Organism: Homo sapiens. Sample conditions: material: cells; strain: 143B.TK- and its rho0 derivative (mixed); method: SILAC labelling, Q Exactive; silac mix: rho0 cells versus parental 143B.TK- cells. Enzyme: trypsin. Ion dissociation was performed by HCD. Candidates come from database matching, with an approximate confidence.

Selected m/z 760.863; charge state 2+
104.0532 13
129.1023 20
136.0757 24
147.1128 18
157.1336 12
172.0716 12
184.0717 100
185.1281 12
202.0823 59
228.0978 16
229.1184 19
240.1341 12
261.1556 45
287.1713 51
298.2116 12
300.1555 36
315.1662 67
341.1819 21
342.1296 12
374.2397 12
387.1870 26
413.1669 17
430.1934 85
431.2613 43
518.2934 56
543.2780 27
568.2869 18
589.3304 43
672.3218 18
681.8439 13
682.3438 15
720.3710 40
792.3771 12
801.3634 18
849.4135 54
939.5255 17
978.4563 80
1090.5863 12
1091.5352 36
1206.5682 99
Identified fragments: 147.1128 y1 +K | 261.1556 y2 +N | 374.2397 y3 +L | 431.2613 y4 +G | 518.2934 y5 +S | 589.3304 y6 +A | 720.3710 y7 +M | 849.4135 y8 +E | 978.4563 y9 +E | 1091.5352 y10 +L | 1206.5682 y11 +D | 202.0823 b2 +[Carbamyl]-SA | 315.1662 b3 +I | 430.1934 b4 +D | 543.2780 b5 +L | 672.3218 b6 +E | 801.3634 b7 +E | 129.1023 y1-H2O | 184.0717 b2-H2O | 287.1713 a3 | 157.1336 int. AI-CO | 185.1281 int. AI | 229.1184 int. ID | 300.1555 int. AID | 104.0532 imm M
Rank 1: [Carbamyl]-SAIDLEEMASGLNK (prob. 90%)
Calculated monoisotopic mass: 1519.7188 Da; Bonds covered: 12 of 13; Precursor neutral mass: 1519.711 Da; Order taken from the database: S1-A2